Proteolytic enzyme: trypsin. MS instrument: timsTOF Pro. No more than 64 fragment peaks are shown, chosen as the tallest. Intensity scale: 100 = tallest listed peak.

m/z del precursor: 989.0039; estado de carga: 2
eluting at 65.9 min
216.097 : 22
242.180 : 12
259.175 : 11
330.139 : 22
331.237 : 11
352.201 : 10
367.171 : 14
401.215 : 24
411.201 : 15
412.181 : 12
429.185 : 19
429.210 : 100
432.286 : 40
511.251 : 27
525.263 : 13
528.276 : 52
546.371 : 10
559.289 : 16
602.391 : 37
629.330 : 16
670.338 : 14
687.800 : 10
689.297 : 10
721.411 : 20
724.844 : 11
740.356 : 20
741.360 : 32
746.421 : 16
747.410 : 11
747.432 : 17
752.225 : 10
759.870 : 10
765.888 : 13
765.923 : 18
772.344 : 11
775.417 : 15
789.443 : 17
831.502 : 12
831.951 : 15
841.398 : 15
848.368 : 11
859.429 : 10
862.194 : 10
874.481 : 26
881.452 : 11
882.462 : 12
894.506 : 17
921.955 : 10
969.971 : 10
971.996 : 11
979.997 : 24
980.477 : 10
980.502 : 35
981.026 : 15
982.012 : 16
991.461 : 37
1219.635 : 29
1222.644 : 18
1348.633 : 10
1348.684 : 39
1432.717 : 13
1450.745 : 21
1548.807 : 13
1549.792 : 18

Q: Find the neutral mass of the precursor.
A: 1975.993 Da, which is the difference m/z − 1.00728 multiplied by 2.

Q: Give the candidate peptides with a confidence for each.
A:
- SQNVVTETQC(cam)DLGLTALK (confidence 0.99)

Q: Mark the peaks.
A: b4 = 429.210; b5 = 528.276; y4 = 432.286; y12 = 1348.684; y6 = 602.391; precursor-H2O²⁺ M+1 = 980.502; y11 = 1219.635; b5-NH3 = 511.251; precursor-H2O²⁺ = 979.997; a4 = 401.215; b2 = 216.097; b3 = 330.139; b7-H2O = 740.356; b6 = 629.330; b8-H2O = 841.398; b4-H2O = 411.201; y14 = 1548.807; y13-NH3 = 1432.717; y14-H2O²⁺ = 765.888; b4-NH3 = 412.181; y3 = 331.237; y16²⁺ = 881.452; precursor-NH3²⁺ = 980.477; b8 = 859.429

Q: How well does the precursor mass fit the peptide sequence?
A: Error in ppm: +2.4 (calculated m/z 989.0015).